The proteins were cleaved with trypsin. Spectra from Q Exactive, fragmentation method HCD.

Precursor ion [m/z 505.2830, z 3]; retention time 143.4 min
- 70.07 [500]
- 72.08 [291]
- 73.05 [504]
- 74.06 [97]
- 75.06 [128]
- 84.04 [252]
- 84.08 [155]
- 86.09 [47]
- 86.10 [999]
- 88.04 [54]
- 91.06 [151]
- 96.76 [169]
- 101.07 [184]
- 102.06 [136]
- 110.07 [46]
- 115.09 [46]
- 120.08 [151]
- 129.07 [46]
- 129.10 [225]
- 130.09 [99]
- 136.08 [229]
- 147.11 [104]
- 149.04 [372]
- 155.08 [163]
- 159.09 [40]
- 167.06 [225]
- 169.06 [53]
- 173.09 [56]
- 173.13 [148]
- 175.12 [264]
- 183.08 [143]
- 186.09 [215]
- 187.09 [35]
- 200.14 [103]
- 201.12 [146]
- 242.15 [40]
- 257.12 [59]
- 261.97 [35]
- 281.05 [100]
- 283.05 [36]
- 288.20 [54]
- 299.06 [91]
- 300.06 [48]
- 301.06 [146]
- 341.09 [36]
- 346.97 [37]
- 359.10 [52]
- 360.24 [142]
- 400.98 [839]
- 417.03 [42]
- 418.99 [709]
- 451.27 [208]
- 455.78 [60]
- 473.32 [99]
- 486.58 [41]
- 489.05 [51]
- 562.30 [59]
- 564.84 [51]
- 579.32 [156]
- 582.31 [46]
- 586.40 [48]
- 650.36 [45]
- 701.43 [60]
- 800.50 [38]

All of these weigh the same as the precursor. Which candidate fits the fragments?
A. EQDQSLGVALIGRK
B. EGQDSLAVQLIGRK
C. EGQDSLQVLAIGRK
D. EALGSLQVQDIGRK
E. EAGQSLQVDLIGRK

E, which is EAGQSLQVDLIGRK.

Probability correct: 99%
Assignments: {"72.08": "immonium V", "74.06": "y1^2", "84.04": "immonium E-H2O", "84.08": "immonium K-NH3", "86.10": "immonium L/I", "88.04": "immonium D", "101.07": "immonium Q", "102.06": "a1", "129.10": "y1-H2O", "130.09": "y1-NH3", "147.11": "y1", "173.09": "a2", "183.08": "b2-H2O", "257.12": "AGQ internal", "360.24": "y3", "455.78": "y8-H2O^2", "473.32": "y4", "564.84": "y10^2", "586.40": "y5", "701.43": "y6", "800.50": "y7"}